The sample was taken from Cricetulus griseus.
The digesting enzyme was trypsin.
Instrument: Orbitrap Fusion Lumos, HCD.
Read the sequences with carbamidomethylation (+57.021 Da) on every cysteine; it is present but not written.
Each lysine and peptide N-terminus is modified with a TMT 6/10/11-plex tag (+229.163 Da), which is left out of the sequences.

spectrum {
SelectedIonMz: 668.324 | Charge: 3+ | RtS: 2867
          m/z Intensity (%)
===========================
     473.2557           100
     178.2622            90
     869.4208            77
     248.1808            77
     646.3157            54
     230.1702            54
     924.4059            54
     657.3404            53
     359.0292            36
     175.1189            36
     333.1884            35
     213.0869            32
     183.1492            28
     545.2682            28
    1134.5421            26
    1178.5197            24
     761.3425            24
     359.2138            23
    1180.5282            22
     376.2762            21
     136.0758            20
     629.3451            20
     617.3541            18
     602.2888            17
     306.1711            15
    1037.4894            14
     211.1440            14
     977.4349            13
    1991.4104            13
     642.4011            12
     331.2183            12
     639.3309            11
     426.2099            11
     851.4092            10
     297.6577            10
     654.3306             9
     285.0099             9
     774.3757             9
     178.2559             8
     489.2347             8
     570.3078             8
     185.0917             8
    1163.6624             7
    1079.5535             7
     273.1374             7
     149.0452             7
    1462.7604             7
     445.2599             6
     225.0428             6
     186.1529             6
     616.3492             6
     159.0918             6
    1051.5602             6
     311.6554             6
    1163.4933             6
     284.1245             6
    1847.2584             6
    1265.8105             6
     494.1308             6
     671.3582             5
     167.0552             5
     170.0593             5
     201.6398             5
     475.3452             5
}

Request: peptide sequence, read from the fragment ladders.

The precursor at m/z 668.324 with charge 3+ has a neutral mass of 2001.950 Da.

The y ladder begins at 19.018 (water plus a proton) and is read from the C-terminus:
y1 175.1189: +156.1011 = R
y3 333.1884: +158.0695 = perhaps A + S, or G + T (order unknown)
y5 545.2682: +212.0798 = perhaps D + P (order unknown)
y6 646.3157: +101.0475 = T
y7 761.3425: +115.0268 = D
y8 924.4059: +163.0634 = Y
y9 1037.4894: +113.0835 = L/I
y10 1134.5421: +97.0527 = P
The whole peptide (MH+) lies 868.42 above the last y ion, matching an unassigned stretch

b-ion ladder, read starting at the N-terminus, from a single proton (1.007):
b1 359.2138: +358.2065 = E with the terminal +229.16
b2 473.2557: +114.0419 = N
b3 570.3078: +97.0521 = P
b4 657.3404: +87.0326 = S
b6 869.4208: +212.0804 = perhaps D + P (order unknown)
b8 1079.5535: +210.1327 = perhaps L/I + P (order unknown)

Combined: ENPS[212.0804]PLYDT[212.0798][158.0695]R. These steps give only the mass of each gap. Leu and Ile weigh the same, so both are written L.

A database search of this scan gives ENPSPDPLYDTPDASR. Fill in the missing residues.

212.0804 Da is PD, whose residues add up to 212.080.
212.0798 Da is PD, whose residues add up to 212.080.
158.0695 Da is AS, whose residues add up to 158.069.
Total: 2001.948 Da calculated, 2001.950 Da from the precursor.

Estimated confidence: very strong
Explained peaks: 136.0758 is Imm-Y, 175.1189 is y1, 183.1492 is internal PL-CO, 185.0917 is internal PS, 211.1440 is internal PL, 213.0869 is internal PD, 230.1702 is whole tag, 273.1374 is y5²⁺, 284.1245 is internal PDA, 331.2183 is a1, 333.1884 is y3, 359.2138 is b1, 445.2599 is a2, 473.2557 is b2, 489.2347 is internal DPLY, 545.2682 is y5, 570.3078 is b3, 629.3451 is a4, 639.3309 is b4-H2O, 646.3157 is y6, 657.3404 is b4, 761.3425 is y7, 851.4092 is b6-H2O, 869.4208 is b6, 924.4059 is y8, 1037.4894 is y9, 1051.5602 is a8, 1079.5535 is b8, 1134.5421 is y10